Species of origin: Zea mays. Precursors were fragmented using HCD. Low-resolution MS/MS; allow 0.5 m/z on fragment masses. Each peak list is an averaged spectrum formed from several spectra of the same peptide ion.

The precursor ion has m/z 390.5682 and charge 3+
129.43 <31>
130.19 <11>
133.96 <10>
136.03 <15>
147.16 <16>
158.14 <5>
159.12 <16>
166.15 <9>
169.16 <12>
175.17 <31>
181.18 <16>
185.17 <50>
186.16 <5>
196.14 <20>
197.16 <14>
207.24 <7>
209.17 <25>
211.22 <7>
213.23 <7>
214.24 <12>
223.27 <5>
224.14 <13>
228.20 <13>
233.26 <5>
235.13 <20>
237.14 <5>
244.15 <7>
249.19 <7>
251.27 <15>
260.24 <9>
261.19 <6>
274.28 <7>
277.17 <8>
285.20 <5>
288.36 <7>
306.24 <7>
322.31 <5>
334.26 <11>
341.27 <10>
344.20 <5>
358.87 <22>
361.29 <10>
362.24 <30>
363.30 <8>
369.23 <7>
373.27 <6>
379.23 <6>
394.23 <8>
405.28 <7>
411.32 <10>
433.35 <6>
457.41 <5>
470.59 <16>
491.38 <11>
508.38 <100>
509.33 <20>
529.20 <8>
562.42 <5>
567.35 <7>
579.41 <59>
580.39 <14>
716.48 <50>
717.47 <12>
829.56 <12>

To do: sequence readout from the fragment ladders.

At charge 3+, a precursor m/z of 390.5682 gives a neutral mass of 1168.683 Da.

Here is the y series, read from the C-terminus and starting from water plus a proton (19.018):
y1 175.17: +156.15 = R
y2 274.28: +99.11 = V
y3 411.32: +137.04 = H
y4 508.38: +97.06 = P
y5 579.41: +71.03 = A
y6 716.48: +137.07 = H
y7 829.56: +113.08 = L/I
Delta (MH+ - last y): 340.13 = unidentified residues

The b ladder begins at 1.007 (a proton) and is read from the N-terminus:
b2 213.23: +212.22 = maybe D + P, or L/I + V; order not shown
b3 341.27: +128.04 = K/Q

Together the steps give (212.22 Da)(K/Q)LHAPHVR, with each open stretch written as its mass. L stands for leucine or isoleucine, which have the same mass.

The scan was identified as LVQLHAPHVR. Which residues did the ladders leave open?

212.22 = LV (calculated 212.152)
Whole peptide: calculated 1168.683 Da, measured 1168.683.

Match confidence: 99%
Ions assigned: 158.14 = y1-NH3, 175.17 = y1, 185.17 = a2, 213.23 = b2, 274.28 = y2, 341.27 = b3, 358.87 = y6++, 411.32 = y3, 491.38 = y4-NH3, 508.38 = y4, 509.33 = y4 isotope, 562.42 = y5-NH3, 579.41 = y5, 580.39 = y5 isotope, 716.48 = y6, 717.47 = y6 isotope, 829.56 = y7